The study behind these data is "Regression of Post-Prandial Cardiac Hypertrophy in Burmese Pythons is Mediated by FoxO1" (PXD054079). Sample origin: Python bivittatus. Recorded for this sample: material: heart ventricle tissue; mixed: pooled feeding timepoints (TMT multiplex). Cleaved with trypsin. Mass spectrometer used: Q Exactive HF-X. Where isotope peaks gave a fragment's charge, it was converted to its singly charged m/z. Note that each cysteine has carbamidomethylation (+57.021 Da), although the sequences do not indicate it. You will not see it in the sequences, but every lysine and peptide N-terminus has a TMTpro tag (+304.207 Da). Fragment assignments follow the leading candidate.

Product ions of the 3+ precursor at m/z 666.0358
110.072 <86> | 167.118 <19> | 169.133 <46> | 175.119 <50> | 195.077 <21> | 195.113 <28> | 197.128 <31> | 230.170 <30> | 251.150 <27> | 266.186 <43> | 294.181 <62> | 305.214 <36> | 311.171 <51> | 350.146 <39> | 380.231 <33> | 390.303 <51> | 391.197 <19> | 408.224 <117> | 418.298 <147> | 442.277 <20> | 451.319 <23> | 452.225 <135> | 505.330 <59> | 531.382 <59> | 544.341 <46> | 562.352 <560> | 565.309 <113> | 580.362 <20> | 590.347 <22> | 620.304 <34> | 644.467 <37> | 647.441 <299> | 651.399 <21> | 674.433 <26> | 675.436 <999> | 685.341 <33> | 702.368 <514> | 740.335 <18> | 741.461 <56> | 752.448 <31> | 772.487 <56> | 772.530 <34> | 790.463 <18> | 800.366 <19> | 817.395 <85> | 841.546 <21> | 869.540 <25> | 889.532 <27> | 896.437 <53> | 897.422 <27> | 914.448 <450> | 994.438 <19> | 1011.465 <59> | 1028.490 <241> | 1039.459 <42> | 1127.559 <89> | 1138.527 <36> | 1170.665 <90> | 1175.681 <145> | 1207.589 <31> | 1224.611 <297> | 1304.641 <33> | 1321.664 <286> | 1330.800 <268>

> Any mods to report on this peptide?
No reportable modification.

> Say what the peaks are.
175.119 y1; 452.225 y4; 565.309 y5; 702.368 y6; 817.395 y7; 914.448 y8; 1028.490 y9; 1127.559 y10; 1224.611 y11; 1321.664 y12; 418.298 b1; 505.330 b2; 562.352 b3; 675.436 b4; 772.487 b5; 869.540 b6; 685.341 y6-NH3; 800.366 y7-NH3; 896.437 y8-H2O; 897.422 y8-NH3; 1011.465 y9-NH3; 1207.589 y11-NH3; 1304.641 y12-NH3; 544.341 b3-H2O; 390.303 a1; 647.441 a4; 841.546 a6; 167.118 int PP-CO; 169.133 int PV-CO; 195.113 int PP; 197.128 int PV; 251.150 int HL; 294.181 int PPV; 311.171 int PVN; 350.146 int PDH; 391.197 int LGGY; 408.224 int PPVN; 620.304 int PPVNPD; 110.072 H immonium; 305.214 tag ion

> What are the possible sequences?
ISGLPPVNPDHLGGYR
Estimated confidence: 99%

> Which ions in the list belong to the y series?
y1, y4, y5, y6, y7, y8, y9, y10, y11 and y12.

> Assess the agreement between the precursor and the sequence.
Compared with the calculated m/z (666.0360), the error amounts to -0.3 ppm.